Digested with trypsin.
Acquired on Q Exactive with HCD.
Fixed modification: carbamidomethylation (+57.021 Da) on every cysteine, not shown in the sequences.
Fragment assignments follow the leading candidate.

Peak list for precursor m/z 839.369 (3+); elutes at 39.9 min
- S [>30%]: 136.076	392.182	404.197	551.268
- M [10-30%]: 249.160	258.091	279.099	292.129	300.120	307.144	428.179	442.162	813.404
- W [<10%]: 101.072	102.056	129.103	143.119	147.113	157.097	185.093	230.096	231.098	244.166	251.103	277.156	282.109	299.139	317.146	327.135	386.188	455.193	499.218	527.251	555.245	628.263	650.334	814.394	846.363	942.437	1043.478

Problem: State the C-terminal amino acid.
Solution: Lysine, K.

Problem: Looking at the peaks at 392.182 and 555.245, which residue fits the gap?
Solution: The residue mass of tyrosine (Y) is 163.063, which matches the gap of 163.063.

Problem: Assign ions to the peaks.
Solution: 101.072 = imm. Q, 102.056 = imm. E, 129.103 = y1-18, 136.076 = imm. Y, 147.113 = y1, 157.097 = int. PS-28, 185.093 = int. PS, 230.096 = int. PC-28, 231.098 = int. ET, 249.160 = a2, 251.103 = int. YD-28, 258.091 = int. PC, 277.156 = b2, 279.099 = int. YD, 282.109 = int. PSD-18, 292.129 = int. YQ, 299.139 = int. YY-28, 300.120 = int. PSD, 307.144 = y2, 327.135 = int. YY, 386.188 = y3-18, 392.182 = b3, 404.197 = y3, 428.179 = int. QPSD, 442.162 = int. YDY, 455.193 = int. YYQ, 499.218 = int. PSDQA, 527.251 = a4, 551.268 = y4, 555.245 = b4, 628.263 = int. PSDQAE, 650.334 = y5, 813.404 = y6, 846.363 = b6, 942.437 = y7, 1043.478 = y8

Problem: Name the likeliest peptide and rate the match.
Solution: IYDYYQPSDQAETEYVFPCK - 0.99